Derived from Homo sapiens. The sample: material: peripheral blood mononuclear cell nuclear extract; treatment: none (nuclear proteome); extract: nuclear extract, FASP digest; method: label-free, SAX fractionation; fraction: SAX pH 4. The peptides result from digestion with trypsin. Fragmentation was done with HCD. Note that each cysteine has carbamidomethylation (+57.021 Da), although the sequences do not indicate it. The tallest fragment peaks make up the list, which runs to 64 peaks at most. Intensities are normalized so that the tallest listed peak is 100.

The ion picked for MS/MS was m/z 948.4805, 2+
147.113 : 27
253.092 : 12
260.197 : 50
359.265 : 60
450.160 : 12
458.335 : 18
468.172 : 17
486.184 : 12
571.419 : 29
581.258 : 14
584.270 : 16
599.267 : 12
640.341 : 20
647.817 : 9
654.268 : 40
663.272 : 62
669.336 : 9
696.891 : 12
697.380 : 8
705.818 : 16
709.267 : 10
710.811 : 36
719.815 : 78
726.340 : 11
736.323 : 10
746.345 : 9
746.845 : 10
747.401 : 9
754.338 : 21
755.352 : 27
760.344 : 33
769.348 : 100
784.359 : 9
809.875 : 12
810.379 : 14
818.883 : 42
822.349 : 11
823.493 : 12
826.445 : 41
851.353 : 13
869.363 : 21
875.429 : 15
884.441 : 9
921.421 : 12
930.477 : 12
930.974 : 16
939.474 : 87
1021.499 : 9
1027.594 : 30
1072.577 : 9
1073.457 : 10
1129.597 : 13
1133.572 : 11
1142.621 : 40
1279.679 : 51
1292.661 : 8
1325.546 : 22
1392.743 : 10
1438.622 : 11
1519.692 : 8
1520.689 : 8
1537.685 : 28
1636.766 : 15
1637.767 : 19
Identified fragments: {"y1 +K": 147.11, "y2 +L": 260.20, "y3 +V": 359.27, "y4 +V": 458.34, "y5 +L": 571.42, "y7 +HD": 823.49, "y9 +GF": 1027.59, "y10 +D": 1142.62, "y11 +H": 1279.68, "y11++": 640.34, "y12++ +L": 696.89, "y13++ +T": 747.40, "y15++ +GT": 826.45, "b7": 754.34, "b8 +D": 869.36, "b10 +GF": 1073.46, "b12 +HD": 1325.55, "b12++": 663.27, "b13 +L": 1438.62, "b13++": 719.82, "b14 +V": 1537.69, "b14++": 769.35, "b15 +V": 1636.77, "b15++": 818.88, "b16++ +L": 875.43, "b5-H2O": 486.18, "b6-H2O": 599.27, "b7-H2O": 736.32, "b8-H2O": 851.35, "b12-H2O++": 654.27, "b13-H2O++": 710.81, "b14-H2O": 1519.69, "b14-H2O++": 760.34, "b15-H2O++": 809.88, "a7": 726.34, "p-H2O++": 939.47, "internal HD": 253.09, "b15-H2O++ isotope": 810.38, "b14-H2O isotope": 1520.69, "b15 isotope": 1637.77}
Proposed peptides:
1) EDGTTLHDGFHDLVVLK (near certain)
Modifications: none
Elemental formula: C84H130N22O28
Monoisotopic mass: 1894.9425 Da
Mass error: +2.1 ppm
Backbone bonds with an ion: 12 of 16
Probably mixed in: AKFEEYGPVIECDIVK, 2+, precursor 948.98. Ions: b9 1021.50, y9 1072.58, y10 1129.60, y11 1292.66